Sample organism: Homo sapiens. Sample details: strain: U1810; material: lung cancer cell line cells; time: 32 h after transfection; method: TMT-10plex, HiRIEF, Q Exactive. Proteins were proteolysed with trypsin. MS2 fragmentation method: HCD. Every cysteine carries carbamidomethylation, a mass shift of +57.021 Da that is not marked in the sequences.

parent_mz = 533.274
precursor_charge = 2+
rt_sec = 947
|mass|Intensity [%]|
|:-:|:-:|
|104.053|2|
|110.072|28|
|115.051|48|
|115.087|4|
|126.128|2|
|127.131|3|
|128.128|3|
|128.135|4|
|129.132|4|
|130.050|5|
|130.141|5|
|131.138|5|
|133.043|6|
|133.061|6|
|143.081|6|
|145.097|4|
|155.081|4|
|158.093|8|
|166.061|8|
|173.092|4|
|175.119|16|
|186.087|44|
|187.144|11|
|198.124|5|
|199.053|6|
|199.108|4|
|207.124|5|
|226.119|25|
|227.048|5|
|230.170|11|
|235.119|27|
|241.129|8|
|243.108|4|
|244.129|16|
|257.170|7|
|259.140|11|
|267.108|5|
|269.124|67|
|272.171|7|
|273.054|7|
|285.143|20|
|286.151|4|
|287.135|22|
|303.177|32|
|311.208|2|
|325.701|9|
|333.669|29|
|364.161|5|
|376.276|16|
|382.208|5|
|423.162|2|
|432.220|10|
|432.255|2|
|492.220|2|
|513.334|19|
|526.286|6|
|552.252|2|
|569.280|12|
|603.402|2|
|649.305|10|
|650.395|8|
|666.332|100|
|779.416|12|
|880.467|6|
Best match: [+43.0058]-AATLPHEQR
Estimated probability: 0.99
Molecular formula: C44H72N16O15
Calculated monoisotopic mass: 1064.5363 Da
Matched intensity: 69%
Bonds covered: 8 of 8
Marked peaks:
| m/z | ion |
|---|---|
| 175.119 | y1 |
| 303.177 | y2 |
| 432.220 | y3 |
| 569.280 | y4 |
| 285.143 | y4²⁺ |
| 666.332 | y5 |
| 333.669 | y5²⁺ |
| 779.416 | y6 |
| 880.467 | y7 |
| 115.051 | b1 |
| 186.087 | b2 |
| 287.135 | b3 |
| 286.151 | y2-NH3 |
| 552.252 | y4-NH3 |
| 649.305 | y5-NH3 |
| 269.124 | b3-H2O |
| 382.208 | b4-H2O |
| 158.093 | a2 |
| 259.140 | a3 |
| 145.097 | internal AT-CO |
| 155.081 | internal AT-H2O |
| 173.092 | internal AT |
| 207.124 | internal PH-CO |
| 235.119 | internal PH |
| 267.108 | internal HE |
| 364.161 | internal PHE |
| 492.220 | internal PHEQ |
| 110.072 | immonium H |